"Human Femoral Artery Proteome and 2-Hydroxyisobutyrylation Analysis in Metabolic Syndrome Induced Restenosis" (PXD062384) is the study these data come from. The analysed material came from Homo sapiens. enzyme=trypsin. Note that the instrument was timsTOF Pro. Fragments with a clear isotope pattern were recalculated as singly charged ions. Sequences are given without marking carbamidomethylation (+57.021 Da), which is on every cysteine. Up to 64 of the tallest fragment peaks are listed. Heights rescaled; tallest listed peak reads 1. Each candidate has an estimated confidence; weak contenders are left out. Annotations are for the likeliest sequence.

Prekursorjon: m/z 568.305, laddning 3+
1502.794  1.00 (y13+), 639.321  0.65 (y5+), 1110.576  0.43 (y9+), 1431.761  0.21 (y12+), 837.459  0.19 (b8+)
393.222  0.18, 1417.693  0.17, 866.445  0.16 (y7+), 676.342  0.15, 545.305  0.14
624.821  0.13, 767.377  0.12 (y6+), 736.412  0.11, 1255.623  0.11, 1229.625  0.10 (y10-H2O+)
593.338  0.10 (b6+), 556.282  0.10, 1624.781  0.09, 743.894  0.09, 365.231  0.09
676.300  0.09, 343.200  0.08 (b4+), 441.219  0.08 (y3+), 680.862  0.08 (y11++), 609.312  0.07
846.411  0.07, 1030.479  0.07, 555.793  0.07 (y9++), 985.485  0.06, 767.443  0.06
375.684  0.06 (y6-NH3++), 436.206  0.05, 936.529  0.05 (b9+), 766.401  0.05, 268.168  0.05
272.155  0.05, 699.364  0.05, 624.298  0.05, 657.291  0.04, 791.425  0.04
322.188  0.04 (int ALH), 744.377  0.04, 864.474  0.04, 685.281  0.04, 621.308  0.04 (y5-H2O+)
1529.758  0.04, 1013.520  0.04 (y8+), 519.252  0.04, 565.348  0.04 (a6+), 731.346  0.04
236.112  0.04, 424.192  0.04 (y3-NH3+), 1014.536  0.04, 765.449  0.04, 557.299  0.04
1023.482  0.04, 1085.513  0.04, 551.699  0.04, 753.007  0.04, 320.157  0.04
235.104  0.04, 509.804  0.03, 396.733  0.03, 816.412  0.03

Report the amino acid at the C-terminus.
Arginine, R.

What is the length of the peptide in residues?
A total of 15 residues.

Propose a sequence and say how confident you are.
- SLAALHPFVQPTHER [very strong]